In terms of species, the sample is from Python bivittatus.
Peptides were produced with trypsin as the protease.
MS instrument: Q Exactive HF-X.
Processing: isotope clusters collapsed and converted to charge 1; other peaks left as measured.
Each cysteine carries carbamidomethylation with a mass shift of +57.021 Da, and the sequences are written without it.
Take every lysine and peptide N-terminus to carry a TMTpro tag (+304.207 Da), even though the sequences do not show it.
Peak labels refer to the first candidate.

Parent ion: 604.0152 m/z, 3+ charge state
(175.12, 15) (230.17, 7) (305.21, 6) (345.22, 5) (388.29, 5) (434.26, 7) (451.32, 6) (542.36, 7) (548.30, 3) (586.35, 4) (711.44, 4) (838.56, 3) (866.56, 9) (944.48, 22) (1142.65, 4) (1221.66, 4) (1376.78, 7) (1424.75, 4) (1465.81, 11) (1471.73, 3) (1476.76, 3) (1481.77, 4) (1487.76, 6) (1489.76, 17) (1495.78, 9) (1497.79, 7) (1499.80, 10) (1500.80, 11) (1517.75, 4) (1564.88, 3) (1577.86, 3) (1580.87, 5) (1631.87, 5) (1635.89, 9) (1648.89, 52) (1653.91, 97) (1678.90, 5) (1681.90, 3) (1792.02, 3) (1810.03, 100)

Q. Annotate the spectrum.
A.
y1 +R: 175.12
y3 +VA: 345.22
y9: 944.48
y10 +K: 1376.78
b1 +E: 434.26
b2 +K: 866.56
b8: 1465.81
b9 +V: 1564.88
a2: 838.56
precursor: 1810.03
whole tag: 305.21

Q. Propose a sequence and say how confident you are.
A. EKPGTQSEVAR, near certain

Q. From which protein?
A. Neurabin-2-like (LOC103050670, A0A9F3QV60), residues 664 to 674.

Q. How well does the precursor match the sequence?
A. Theory gives m/z 604.0153; the error is then -0.2 ppm.

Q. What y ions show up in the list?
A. y1, y3, y9 and y10.

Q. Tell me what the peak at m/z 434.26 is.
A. The signal at m/z 434.26 corresponds to b1, namely the first residue (E), charge 1+.